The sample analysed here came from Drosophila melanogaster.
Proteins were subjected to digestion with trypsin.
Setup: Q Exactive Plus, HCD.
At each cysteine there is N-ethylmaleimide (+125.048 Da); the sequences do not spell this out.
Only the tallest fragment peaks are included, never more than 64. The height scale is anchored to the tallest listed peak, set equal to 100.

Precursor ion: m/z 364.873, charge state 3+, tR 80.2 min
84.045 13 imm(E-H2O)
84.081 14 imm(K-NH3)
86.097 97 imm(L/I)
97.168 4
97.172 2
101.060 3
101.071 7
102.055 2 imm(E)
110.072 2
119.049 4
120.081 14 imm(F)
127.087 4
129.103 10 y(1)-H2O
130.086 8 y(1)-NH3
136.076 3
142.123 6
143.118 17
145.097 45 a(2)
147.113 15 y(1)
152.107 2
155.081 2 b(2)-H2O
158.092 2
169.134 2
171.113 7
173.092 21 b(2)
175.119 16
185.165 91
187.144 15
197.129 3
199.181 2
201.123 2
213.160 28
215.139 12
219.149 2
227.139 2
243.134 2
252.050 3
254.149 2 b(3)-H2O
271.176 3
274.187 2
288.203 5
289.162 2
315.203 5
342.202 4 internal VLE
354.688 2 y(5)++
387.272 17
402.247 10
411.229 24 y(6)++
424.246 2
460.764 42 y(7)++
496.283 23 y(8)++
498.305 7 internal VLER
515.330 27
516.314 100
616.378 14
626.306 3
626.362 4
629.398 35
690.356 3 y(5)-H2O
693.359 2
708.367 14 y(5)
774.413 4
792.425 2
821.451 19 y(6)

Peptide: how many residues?
9 residues in total.

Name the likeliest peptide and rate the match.
TAVLERFEK
Confidence in the match: 99%
Close rivals: none